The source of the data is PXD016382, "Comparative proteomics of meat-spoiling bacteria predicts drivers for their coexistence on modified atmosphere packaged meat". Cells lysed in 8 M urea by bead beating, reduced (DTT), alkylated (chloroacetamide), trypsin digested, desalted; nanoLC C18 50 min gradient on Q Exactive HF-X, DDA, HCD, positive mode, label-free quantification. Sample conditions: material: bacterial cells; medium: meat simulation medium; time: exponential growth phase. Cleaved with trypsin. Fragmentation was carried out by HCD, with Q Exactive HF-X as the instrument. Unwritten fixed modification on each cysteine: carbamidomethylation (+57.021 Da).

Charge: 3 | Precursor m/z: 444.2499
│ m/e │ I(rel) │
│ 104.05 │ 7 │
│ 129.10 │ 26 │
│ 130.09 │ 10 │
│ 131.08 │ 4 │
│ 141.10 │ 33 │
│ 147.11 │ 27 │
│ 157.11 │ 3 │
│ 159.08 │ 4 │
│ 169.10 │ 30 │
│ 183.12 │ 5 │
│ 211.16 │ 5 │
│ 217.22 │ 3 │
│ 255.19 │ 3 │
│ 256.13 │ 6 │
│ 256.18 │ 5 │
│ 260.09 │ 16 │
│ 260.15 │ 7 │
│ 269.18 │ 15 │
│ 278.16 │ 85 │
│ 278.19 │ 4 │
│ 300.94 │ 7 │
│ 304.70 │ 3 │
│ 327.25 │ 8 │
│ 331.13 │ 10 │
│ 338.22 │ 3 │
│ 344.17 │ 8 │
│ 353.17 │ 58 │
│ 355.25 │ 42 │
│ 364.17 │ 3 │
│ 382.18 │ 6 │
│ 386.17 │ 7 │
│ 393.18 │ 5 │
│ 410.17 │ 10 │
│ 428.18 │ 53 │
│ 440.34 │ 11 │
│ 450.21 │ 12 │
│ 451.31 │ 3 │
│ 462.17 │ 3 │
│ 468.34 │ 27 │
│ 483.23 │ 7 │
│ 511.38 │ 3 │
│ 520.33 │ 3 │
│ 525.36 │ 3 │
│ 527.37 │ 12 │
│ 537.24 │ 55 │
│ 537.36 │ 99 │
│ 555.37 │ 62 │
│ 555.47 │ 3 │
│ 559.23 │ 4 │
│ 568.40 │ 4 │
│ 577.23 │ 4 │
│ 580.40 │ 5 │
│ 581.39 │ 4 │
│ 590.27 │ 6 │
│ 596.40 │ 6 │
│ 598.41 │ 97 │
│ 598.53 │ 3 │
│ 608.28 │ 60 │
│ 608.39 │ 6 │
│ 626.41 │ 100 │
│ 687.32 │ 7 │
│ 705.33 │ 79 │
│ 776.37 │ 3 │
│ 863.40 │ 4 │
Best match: RVVISAPASGDMK
Chance of being right: 0.99
Molecular formula: C56H99N17O18S | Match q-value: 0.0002 | Protein match: Glyceraldehyde-3-phosphate dehydrogenase (gap, A0A2R7ZY66) | Protein positions: 116-128 | Species: Carnobacterium divergens | Observed mass: 1329.728 Da | Stretches of unproven order: R1-V2
Peak annotations: b6 (626.41), b5-H2O (537.36), a6 (598.41), y2 (278.16), y7 (705.33), b5 (555.37), y6 (608.28), y7++ (353.17), y5 (537.24), internal PASGD (428.18), b3 (355.25), internal AP-CO (141.10), internal AP (169.10), y1 (147.11), b4 (468.34), y1-H2O (129.10), internal SGD (260.09), b5-H2O++ (269.18), a5 (527.37), y4 (450.21), a4 (440.34), y1-NH3 (130.09), internal ASGD (331.13), a3 (327.25), y7-H2O++ (344.17), M immonium (104.05), y7-H2O (687.32), y2-H2O (260.15), internal SAP (256.13), y6-H2O (590.27), b6-H2O (608.39), b2 (256.18), y3 (393.18), b5++ (278.19), internal SA (159.08), internal SA-CO (131.08), internal PASGDM (559.23), y9 (863.40), y8 (776.37), b3-NH3 (338.22), b6-H2O++ (304.70), b4-NH3 (451.31)